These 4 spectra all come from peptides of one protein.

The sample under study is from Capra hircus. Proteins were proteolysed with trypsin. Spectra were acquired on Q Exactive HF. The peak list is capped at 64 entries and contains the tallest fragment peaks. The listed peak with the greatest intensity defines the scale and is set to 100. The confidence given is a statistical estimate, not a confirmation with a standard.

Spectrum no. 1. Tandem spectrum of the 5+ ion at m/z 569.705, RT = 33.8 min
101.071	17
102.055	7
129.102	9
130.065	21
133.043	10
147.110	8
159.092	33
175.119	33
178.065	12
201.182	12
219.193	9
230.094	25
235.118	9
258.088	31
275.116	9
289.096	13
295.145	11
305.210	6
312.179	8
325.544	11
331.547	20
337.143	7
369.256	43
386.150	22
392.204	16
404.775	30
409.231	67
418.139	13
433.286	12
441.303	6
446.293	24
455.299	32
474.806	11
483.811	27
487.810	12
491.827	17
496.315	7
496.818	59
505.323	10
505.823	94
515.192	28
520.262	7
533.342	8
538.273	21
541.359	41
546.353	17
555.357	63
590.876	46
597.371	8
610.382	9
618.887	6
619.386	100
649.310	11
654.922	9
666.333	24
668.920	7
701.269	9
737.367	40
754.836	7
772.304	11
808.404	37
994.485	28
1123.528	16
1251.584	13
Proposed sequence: [iTRAQ8plex]-K[iTRAQ8plex]ATTVAGVPC[Carbamidomethyl]QEWAAQEPHR
Posterior probability: 99%
Alternative assignments: -
Peak assignments: 101.07 (imm(Q)) | 102.06 (imm(E)) | 133.04 (imm(C(cam))) | 159.09 (imm(W)) | 175.12 (y1) | 230.09 (internal PC[Carbamidomethyl]-CO) | 235.12 (internal PH) | 258.09 (internal PC[Carbamidomethyl]) | 289.10 (internal C[Carbamidomethyl]Q) | 305.21 (cleaved tag) | 312.18 (y2) | 369.26 (b1(2+)) | 386.15 (internal PC[Carbamidomethyl]Q) | 392.20 (y3-NH3) | 404.78 (b2(2+)) | 409.23 (y3) | 418.14 (internal C[Carbamidomethyl]QE) | 446.29 (b3-H2O(2+)) | 455.30 (b3(2+)) | 496.82 (b4-H2O(2+)) | 505.82 (b4(2+)) | 515.19 (internal PC[Carbamidomethyl]QE) | 520.26 (y4-H2O) | 538.27 (y4) | 546.35 (b5-H2O(2+)) | 555.36 (b5(2+)) | 590.88 (b6(2+)) | 610.38 (b7-H2O(2+)) | 619.39 (b7(2+)) | 649.31 (y5-NH3) | 666.33 (y5) | 668.92 (b8(2+)) | 701.27 (internal PC[Carbamidomethyl]QEW) | 737.37 (y6) | 754.84 (y12(2+)) | 772.30 (internal PC[Carbamidomethyl]QEWA) | 808.40 (y7) | 994.49 (y8) | 1123.53 (y9) | 1251.58 (y10)

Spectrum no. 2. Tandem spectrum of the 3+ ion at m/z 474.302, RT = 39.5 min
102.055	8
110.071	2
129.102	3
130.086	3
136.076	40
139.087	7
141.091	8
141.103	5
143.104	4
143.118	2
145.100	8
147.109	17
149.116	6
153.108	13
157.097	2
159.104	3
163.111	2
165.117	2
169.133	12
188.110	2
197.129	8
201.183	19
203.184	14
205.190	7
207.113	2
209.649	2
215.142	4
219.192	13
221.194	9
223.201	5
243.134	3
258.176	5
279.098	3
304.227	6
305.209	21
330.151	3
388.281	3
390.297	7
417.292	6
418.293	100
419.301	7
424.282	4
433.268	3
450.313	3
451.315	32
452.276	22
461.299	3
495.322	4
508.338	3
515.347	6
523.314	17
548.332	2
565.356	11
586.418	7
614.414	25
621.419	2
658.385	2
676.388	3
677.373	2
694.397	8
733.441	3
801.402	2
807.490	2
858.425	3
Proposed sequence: [iTRAQ8plex]-LPVIENK[iTRAQ8plex]
Posterior probability: 99%
Alternative assignments: -
Peak assignments: 102.06 (imm(E)) | 305.21 (cleaved tag) | 390.30 (a1) | 418.29 (b1) | 451.32 (y1) | 515.35 (b2) | 548.33 (y2-NH3) | 565.36 (y2) | 586.42 (a3) | 614.41 (b3) | 676.39 (y3-H2O) | 677.37 (y3-NH3) | 694.40 (y3) | 807.49 (y4)

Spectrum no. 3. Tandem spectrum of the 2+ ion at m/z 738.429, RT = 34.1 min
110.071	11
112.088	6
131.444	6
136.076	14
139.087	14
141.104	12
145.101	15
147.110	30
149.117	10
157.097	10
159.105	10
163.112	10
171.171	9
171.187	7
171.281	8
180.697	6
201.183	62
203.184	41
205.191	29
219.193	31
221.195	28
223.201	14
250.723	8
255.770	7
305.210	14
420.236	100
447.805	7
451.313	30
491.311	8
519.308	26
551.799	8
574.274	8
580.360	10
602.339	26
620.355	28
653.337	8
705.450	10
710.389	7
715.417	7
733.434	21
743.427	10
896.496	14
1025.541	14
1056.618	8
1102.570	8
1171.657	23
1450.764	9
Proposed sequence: [iTRAQ8plex]-DVTLYEK[iTRAQ8plex]
Posterior probability: 99%
Alternative assignments: -
Peak assignments: 136.08 (imm(Y)) | 305.21 (cleaved tag) | 420.24 (b1) | 451.31 (y1) | 491.31 (a2) | 519.31 (b2) | 580.36 (y2) | 602.34 (b3-H2O) | 620.36 (b3) | 715.42 (b4-H2O) | 733.43 (b4) | 743.43 (y3) | 896.50 (b5) | 1025.54 (b6) | 1056.62 (y6)

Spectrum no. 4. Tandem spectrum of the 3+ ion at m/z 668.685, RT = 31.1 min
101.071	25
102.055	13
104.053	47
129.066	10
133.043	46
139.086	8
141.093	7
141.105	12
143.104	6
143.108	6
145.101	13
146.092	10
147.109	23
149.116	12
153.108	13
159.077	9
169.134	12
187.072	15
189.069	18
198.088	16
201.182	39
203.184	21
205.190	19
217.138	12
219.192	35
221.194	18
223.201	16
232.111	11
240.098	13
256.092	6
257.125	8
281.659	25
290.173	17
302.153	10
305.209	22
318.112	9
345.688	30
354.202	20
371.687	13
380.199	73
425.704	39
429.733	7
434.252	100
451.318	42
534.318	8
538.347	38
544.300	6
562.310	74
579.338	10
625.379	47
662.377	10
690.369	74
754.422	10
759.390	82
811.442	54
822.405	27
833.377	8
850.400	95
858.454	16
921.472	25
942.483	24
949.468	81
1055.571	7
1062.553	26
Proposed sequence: [iTRAQ8plex]-EQQC[Carbamidomethyl]VIMGESSK[iTRAQ8plex]
Posterior probability: 99%
Alternative assignments: -
Peak assignments: 101.07 (imm(Q)) | 102.06 (imm(E)) | 104.05 (imm(M)) | 133.04 (imm(C(cam))) | 159.08 (internal GE-CO) | 187.07 (internal GE) | 189.07 (internal MG) | 257.13 (internal QQ) | 302.15 (internal IMG) | 305.21 (cleaved tag) | 318.11 (internal MGE) | 434.25 (b1) | 451.32 (y1) | 534.32 (a2) | 538.35 (y2) | 544.30 (b2-H2O) | 562.31 (b2) | 625.38 (y3) | 662.38 (a3) | 690.37 (b3) | 754.42 (y4) | 811.44 (y5) | 822.41 (a4) | 833.38 (b4-NH3) | 850.40 (b4) | 921.47 (a5) | 942.48 (y6) | 949.47 (b5) | 1055.57 (y7) | 1062.55 (b6)

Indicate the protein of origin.
Plasminogen (PLG, A0A452E7A0).

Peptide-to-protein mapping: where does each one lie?
EQQCVIMGESSK (77-88), DVTLYEK (97-103), KATTVAGVPCQEWAAQEPHR (500-519), LPVIENK (727-733).

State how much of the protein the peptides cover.
In residues: 46 of 816, or 6%.